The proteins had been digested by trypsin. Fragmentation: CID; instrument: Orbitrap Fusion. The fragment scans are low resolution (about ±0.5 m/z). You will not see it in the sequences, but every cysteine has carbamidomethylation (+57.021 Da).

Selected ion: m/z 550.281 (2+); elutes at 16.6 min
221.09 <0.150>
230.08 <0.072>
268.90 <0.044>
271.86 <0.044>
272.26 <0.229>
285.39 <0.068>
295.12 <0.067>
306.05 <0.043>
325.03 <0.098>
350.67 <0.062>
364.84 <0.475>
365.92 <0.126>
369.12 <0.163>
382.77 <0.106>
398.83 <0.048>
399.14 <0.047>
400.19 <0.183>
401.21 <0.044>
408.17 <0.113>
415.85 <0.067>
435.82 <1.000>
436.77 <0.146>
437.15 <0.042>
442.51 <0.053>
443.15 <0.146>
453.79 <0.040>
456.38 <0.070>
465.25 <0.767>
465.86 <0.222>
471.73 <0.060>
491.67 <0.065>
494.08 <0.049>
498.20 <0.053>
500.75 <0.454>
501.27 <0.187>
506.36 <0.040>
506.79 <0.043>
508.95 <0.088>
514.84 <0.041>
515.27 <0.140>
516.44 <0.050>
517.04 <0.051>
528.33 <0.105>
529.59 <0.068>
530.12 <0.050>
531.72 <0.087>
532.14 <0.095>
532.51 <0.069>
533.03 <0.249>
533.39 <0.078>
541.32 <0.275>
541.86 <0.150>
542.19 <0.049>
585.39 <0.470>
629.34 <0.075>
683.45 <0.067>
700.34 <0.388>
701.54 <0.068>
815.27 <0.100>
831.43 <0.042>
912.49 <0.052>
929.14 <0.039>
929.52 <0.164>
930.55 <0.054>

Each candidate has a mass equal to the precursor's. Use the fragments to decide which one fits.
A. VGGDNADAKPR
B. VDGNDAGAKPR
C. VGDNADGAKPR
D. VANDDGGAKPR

The peptide is VANDDGGAKPR (D).

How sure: 99%
Annotated peaks: 272.26 = y2, 528.33 = y5, 585.39 = y6, 408.17 = y8 2+, 929.52 = y9, 465.25 = y9 2+, 500.75 = y10 2+, 400.19 = b4, 515.27 = b5, 629.34 = b7, 912.49 = y9-NH3, 498.20 = b5-NH3, 700.34 = y7 or b8, 541.32 = precursor-H2O 2+, 401.21 = b4 isotope, 516.44 = b5 isotope, 930.55 = y9 isotope